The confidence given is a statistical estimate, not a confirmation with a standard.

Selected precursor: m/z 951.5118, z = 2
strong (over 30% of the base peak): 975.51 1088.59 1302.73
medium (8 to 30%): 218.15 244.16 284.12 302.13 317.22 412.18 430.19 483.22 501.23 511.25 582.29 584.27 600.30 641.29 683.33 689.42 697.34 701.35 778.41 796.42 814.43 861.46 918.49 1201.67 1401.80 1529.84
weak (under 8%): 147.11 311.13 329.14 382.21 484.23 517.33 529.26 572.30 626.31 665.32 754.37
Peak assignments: 147.11 (y1), 218.15 (y2), 284.12 (b3-H2O), 302.13 (b3), 317.22 (y3), 329.14 (internal EAGA), 412.18 (b5-H2O), 430.19 (b5), 483.22 (b6-H2O), 501.23 (b6), 517.33 (y5), 572.30 (a7), 582.29 (b7-H2O), 600.30 (b7), 683.33 (b8-H2O), 689.42 (y7), 701.35 (b8), 796.42 (b9-H2O), 814.43 (b9), 861.46 (y9), 918.49 (y10), 975.51 (y11), 1088.59 (y12), 1201.67 (y13), 1302.73 (y14), 1401.80 (y15), 1529.84 (y17)
Peptide call: ATEAGAVTIIGGGDTATVVAK [99%]
Mods: none; Formula: C81H140N22O30; Calculated mass: 1901.0106 Da; Bonds covered: 15 of 20; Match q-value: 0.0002; Observed mass: 1901.009 Da

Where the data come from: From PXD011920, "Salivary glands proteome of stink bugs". Salivary glands of four mature females per species dissected, sonicated in extraction buffer, centrifuged; reduced, alkylated, 2D Clean-Up Kit, in-solution trypsin digestion; nanoLC-ESI Q Exactive Plus, positive mode. Experimental condition: material: salivary glands (mature females); extract: soluble protein, trypsin digest. Protease used: trypsin. Instrument used: Q Exactive Plus.